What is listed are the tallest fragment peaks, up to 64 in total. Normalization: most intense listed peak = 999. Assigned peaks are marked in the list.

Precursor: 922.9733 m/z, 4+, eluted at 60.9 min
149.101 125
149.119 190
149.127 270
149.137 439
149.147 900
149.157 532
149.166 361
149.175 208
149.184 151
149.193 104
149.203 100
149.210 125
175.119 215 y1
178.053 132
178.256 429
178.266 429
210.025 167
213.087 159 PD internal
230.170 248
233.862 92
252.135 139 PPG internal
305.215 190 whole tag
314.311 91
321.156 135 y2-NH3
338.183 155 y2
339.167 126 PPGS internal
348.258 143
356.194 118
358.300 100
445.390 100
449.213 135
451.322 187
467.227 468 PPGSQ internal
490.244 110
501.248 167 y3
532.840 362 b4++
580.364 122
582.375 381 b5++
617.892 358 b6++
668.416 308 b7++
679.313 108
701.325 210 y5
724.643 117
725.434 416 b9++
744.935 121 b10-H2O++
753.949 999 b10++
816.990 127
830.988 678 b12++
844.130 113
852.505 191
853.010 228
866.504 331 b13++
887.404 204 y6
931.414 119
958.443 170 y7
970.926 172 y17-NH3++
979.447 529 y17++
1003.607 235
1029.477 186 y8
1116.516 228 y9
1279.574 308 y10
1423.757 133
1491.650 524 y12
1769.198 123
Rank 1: [TMTpro]-K[TMTpro]QAQVATGGGPGAPPGSQPDYSAAWAEYYR (0.99)
PTMs: a TMTpro tag on the N-terminus and a TMTpro tag on K1
Theoretical neutral mass: 3687.8567 Da
Mass error: +2.0 ppm
Cleavages seen: 18 of 29
Protein: Far upstream element-binding protein 2 (Khsrp, Q3U0V1)
Residues: 655-684
Precursor neutral mass: 3687.864 Da

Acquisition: The sample material stems from Mus musculus. Experimental condition: material: heart. The digesting enzyme was trypsin. Instrument: Orbitrap Fusion Lumos, HCD.